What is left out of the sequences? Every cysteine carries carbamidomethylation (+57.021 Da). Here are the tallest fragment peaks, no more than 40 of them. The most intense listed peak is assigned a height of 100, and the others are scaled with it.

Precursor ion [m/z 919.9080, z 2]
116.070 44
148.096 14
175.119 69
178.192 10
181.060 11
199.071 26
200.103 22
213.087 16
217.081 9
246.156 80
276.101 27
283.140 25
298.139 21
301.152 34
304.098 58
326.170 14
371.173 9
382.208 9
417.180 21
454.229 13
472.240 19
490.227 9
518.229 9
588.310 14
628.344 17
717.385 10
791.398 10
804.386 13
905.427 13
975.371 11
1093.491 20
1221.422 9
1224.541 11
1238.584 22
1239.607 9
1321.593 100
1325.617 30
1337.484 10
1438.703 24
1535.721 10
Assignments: 175.119 -> y1 +R | 588.310 -> y5 | 804.386 -> y7 +SE | 905.427 -> y8 +T | 1093.491 -> y10 +GM | 1224.541 -> y11 +M | 1321.593 -> y12 +P | 1535.721 -> y14 +LT | 304.098 -> b2 +[Dimethyl]-DC | 417.180 -> b3 +L | 518.229 -> b4 +T | 116.070 -> a1 | 276.101 -> a2 | 199.071 -> SE-H2O internal | 217.081 -> SE internal
ID: [Dimethyl]-DCLTPMGMTSENVAER, fairly confident, 90%
Error: +0.3 ppm
Backbone bonds with an ion: 9 of 15
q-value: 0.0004
Precursor neutral mass: 1837.801 Da
Residues the ladder does not order: D1-C2, G7-M8, S10-E11, N12-E15

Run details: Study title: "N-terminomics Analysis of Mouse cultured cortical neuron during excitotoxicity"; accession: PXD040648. Sample species: Mus musculus. Experimental condition: strain: C57BL/6; material: primary cortical neurons (embryonic, 7 days in vitro); medium: neurobasal medium with B27; extract: N-terminal peptide enrichment (TAILS); fraction: fraction 1. Digestion: trypsin. The spectra come from LTQ Orbitrap, and fragmentation was by HCD.